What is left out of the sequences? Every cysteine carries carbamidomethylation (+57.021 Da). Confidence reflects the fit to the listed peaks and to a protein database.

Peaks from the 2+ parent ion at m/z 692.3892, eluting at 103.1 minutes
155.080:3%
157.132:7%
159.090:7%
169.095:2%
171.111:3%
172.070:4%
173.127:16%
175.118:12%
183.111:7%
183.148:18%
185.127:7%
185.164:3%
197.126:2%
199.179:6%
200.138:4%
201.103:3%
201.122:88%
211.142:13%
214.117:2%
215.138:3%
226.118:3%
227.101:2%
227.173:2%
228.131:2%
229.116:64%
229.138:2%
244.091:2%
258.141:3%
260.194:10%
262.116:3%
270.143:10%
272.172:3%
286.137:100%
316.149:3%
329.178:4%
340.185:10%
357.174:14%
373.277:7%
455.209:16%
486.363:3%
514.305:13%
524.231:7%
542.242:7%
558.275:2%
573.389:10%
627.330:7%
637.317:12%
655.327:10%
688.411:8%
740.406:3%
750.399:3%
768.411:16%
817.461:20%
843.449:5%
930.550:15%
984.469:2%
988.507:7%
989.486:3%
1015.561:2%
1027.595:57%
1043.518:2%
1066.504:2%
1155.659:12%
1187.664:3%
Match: DLGAPLEDSILIK
Probability: 99%
Next best: nothing close
Elemental formula: C62H106N14O21 | Precursor mass error: -1.3 ppm | Intensity explained: 74% | Backbone bonds with an ion: 10 of 12 | Order taken from the database: D1-L2, I12-K13
Fragment annotation:
155.080:3% [n/a]
157.132:7% [n/a]
159.090:7% [n/a]
169.095:2% [internal AP]
171.111:3% [internal LG]
172.070:4% [n/a]
173.127:16% [n/a]
175.118:12% [n/a]
183.111:7% [n/a]
183.148:18% [internal PL-28]
185.127:7% [n/a]
185.164:3% [n/a]
197.126:2% [n/a]
199.179:6% [internal IL-28]
200.138:4% [n/a]
201.103:3% [n/a]
201.122:88% [a2]
211.142:13% [internal PL]
214.117:2% [n/a]
215.138:3% [n/a]
226.118:3% [internal GAP]
227.101:2% [n/a]
227.173:2% [internal IL]
228.131:2% [n/a]
229.116:64% [b2]
229.138:2% [n/a]
244.091:2% [n/a]
258.141:3% [a3]
260.194:10% [y2]
262.116:3% [n/a]
270.143:10% [n/a]
272.172:3% [n/a]
286.137:100% [b3]
316.149:3% [internal DSI]
329.178:4% [a4]
340.185:10% [internal PLE]
357.174:14% [b4]
373.277:7% [y3]
455.209:16% [internal PLED]
486.363:3% [y4]
514.305:13% [y9^2]
524.231:7% [n/a]
542.242:7% [internal PLEDS]
558.275:2% [n/a]
573.389:10% [y5]
627.330:7% [n/a]
637.317:12% [n/a]
655.327:10% [internal PLEDSI]
688.411:8% [y6]
740.406:3% [n/a]
750.399:3% [n/a]
768.411:16% [n/a]
817.461:20% [y7]
843.449:5% [n/a]
930.550:15% [y8]
984.469:2% [n/a]
988.507:7% [n/a]
989.486:3% [n/a]
1015.561:2% [n/a]
1027.595:57% [y9]
1043.518:2% [n/a]
1066.504:2% [n/a]
1155.659:12% [y11]
1187.664:3% [n/a]

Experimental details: Protease used: trypsin. Instrument used: Q Exactive.